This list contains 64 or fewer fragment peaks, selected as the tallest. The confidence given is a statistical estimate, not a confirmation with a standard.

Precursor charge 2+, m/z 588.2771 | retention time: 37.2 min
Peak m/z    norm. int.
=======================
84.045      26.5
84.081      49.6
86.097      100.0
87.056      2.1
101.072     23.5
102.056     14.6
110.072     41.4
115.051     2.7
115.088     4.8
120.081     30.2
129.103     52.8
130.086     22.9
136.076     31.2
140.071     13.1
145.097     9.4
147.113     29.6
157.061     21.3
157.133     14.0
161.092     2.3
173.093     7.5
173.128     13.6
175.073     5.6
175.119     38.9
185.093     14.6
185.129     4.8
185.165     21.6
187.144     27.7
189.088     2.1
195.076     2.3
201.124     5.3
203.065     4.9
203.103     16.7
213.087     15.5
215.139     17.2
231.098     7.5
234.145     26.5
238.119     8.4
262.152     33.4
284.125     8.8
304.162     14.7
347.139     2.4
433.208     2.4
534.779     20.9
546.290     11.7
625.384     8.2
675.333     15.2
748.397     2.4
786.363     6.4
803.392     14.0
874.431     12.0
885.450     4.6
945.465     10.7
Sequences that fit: {"ETAAQELEER": 0.90}
Mods: none; Formula: C47H78N14O21; Calculated monoisotopic mass: 1174.5466 Da; Error: -5.9 ppm; Measured neutral mass: 1174.540 Da
Ions assigned: imm. E-H2O at 84.05, imm. L/I at 86.10, imm. Q at 101.07, a(1) at 102.06, y(1) at 175.12, a(2) at 203.10, b(2)-H2O at 213.09, b(2) at 231.10, b(3)-H2O at 284.13, y(2) at 304.16, y(3) at 433.21, y(4) at 546.29, y(5) at 675.33, y(6)-NH3 at 786.36, y(6) at 803.39, y(7) at 874.43, y(8) at 945.47

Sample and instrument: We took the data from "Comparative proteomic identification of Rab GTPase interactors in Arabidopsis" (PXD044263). The sample was sourced from Arabidopsis thaliana. Sample details: strain: Col-0; material: roots; treatment: naphthyl acetic acid; dose: 5 µM; time: 3 days after treatment (17 days growth); medium: 0.3x Murashige and Skoog, 1% sucrose, liquid; extract: anti-GFP co-immunoprecipitation of crosslinked microsomes. Digestion was done with trypsin. Run on Q Exactive.